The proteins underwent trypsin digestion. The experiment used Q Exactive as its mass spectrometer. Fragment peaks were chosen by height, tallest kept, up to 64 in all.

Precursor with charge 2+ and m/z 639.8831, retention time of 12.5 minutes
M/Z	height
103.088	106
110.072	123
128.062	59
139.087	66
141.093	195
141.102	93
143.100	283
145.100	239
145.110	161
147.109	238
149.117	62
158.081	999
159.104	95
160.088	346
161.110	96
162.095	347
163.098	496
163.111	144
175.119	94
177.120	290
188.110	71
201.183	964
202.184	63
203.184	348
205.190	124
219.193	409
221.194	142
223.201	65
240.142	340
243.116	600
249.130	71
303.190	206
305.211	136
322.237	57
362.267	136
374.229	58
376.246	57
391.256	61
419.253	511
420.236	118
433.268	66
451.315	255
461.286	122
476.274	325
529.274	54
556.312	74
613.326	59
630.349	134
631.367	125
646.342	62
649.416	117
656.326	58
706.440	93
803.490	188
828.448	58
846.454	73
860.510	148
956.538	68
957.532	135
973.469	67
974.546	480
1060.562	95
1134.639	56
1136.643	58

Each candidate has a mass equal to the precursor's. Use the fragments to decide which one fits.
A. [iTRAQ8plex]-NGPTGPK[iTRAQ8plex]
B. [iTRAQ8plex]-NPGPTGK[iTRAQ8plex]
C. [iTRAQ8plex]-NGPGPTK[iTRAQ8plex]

The peptide is [iTRAQ8plex]-NGPGPTK[iTRAQ8plex] (C). The b and y ions that match come to 7 for A, 5 for B and 9 for C.

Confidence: 98%
Explained peaks: 451.32 y1, 649.42 y3, 706.44 y4, 803.49 y5, 860.51 y6, 419.25 b1, 476.27 b2, 630.35 b4, 828.45 b6, 613.33 b4-NH3, 391.26 a1, 631.37 precursor-NH3^2+, 305.21 cleaved tag